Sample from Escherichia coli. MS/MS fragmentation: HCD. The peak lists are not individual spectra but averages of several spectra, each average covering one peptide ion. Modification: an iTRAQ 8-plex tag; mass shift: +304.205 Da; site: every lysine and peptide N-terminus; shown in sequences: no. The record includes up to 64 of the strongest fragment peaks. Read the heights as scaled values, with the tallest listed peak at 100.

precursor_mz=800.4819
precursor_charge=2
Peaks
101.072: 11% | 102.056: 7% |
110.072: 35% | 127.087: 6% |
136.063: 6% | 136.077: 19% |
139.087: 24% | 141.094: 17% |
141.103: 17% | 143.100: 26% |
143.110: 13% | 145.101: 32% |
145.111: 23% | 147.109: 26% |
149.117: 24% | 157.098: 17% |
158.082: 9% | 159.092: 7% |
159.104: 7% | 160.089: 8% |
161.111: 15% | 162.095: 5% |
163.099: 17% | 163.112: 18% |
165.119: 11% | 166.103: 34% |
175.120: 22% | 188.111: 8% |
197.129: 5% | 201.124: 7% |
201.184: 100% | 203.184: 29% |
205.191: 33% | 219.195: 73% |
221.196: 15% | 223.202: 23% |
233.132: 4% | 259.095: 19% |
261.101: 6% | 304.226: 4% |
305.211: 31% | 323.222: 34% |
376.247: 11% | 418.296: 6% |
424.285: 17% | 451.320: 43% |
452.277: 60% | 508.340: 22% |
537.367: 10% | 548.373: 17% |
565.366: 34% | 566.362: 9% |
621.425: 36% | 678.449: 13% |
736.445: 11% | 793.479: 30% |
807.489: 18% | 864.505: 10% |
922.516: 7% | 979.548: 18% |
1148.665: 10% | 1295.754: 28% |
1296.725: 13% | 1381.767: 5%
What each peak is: 451.320 y(1) +K; 508.340 y(2) +G; 621.425 y(3) +L; 736.445 y(4) +N[Deamidated]; 807.489 y(5) +A; 922.516 y(6) +D; 452.277 b(1) +F; 565.366 b(2) +L; 678.449 b(3) +L; 793.479 b(4) +D; 864.505 b(5) +A; 979.548 b(6) +N[Deamidated]; 424.285 a(1); 537.367 a(2); 305.211 intact tag; 566.362 b(2) 13C
Potential peptides:
#1 FLLDAN[Deamidated]LGK [high]
Theoretical neutral mass: 1598.9493 Da
Backbone bonds with an ion: 8 of 8
Organism: Escherichia coli